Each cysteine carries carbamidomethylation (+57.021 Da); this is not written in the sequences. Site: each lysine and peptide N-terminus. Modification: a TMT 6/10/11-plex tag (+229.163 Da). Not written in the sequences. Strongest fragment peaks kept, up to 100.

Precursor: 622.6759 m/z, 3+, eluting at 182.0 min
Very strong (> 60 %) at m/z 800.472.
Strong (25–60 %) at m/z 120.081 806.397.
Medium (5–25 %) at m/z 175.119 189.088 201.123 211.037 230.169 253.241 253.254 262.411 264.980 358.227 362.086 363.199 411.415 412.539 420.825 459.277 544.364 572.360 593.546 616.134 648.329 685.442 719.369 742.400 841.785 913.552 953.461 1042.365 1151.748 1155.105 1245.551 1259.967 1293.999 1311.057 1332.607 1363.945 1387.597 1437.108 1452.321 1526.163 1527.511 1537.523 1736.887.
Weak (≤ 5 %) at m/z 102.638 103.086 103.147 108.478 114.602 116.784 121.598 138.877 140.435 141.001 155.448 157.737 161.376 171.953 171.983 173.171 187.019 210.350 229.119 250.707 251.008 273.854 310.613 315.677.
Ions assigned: 800.47 b5 | 120.08 immonium F | 806.40 y8 | 572.36 b3 | 459.28 b2 | 648.33 y6 | 363.20 y3 | 358.23 b1 | 230.17 cleaved tag | 913.55 b6 | 719.37 y7 | 175.12 y1 | 685.44 b4 | 953.46 y9 | 544.36 a3 | 189.09 int. TS | 201.12 int. LD-CO | 229.12 int. LD
Matches:
  QTILDIFSAGIDTSR - almost certain
Formula: C79[13C]4H137N20[15N]O27
Calculated mass: 1865.0097 Da
Precursor error: -2.1 ppm
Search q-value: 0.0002

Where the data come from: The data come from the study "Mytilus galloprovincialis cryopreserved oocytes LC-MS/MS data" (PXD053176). The sample comes from Mytilus galloprovincialis. Sample details: material: oocytes; multiplexed conditions: seawater control, DMSO 1.5 M, ethylene glycol 1.5 M, each cryoprotectant with flash freezing or monitored slow freezing; fraction: 7. The digesting enzyme was trypsin. Tandem mass spectra were obtained on LTQ Orbitrap Elite.